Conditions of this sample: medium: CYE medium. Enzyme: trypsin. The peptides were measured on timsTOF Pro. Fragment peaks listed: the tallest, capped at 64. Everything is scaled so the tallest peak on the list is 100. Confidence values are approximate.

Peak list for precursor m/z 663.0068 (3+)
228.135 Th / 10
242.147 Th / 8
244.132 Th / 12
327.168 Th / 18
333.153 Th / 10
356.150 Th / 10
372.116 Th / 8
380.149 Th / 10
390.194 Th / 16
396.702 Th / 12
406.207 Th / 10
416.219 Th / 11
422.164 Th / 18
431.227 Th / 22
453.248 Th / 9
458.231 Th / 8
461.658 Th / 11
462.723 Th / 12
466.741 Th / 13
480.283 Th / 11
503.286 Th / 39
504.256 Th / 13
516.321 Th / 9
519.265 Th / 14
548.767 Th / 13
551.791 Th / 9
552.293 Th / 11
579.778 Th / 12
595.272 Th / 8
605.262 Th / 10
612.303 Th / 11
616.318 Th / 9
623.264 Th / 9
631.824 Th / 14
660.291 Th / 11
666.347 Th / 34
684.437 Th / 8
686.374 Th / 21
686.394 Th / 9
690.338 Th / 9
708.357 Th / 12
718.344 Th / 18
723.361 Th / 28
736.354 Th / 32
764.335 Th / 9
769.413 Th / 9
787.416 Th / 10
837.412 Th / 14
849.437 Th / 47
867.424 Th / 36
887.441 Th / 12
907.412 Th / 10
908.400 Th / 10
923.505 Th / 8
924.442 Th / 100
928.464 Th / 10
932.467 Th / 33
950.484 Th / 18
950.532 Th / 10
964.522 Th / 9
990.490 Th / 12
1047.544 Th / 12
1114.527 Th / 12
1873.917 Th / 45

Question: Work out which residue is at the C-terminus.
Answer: Lysine, symbol K.

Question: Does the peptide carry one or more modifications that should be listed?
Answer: No modifications to list.

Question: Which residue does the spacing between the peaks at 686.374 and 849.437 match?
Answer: The observed gap, 163.063, agrees with the residue mass of tyrosine (Y), 163.063.

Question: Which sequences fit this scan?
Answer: ITIDKDYTIGGSGYLQDK
Probability: 99%
Other contenders: n/a

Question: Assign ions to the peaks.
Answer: 924.442 [y9] | 849.437 [b7] | 1873.917 [y17] | 503.286 [y4] | 867.424 [y8] | 666.347 [y5] | 932.467 [b8-18] | 723.361 [y6] | 686.374 [b6] | 950.484 [b8] | 390.194 [y3] | 519.265 [y10(2+)] | 466.741 [b8-18(2+)] | 396.702 [y7-18(2+)] | 462.723 [y9(2+)] | 244.132 [y2-18] | 552.293 [b10-17(2+)] | 416.219 [b7-18(2+)] | 928.464 [y17-18(2+)] | 228.135 [internal IGG] | 907.412 [y9-17] | 551.791 [b10-18(2+)]

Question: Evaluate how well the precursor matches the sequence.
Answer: The error is +2.0 ppm relative to the theoretical m/z of 663.0055.

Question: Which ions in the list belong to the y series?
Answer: y3, y4, y5, y6, y8, y9, y10 and y17.

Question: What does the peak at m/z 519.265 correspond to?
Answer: m/z 519.265 corresponds to y10(2+), i.e. the last 10 residues (IGGSGYLQDK), charge 2+.

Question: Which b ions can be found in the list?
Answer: b6, b7 and b8.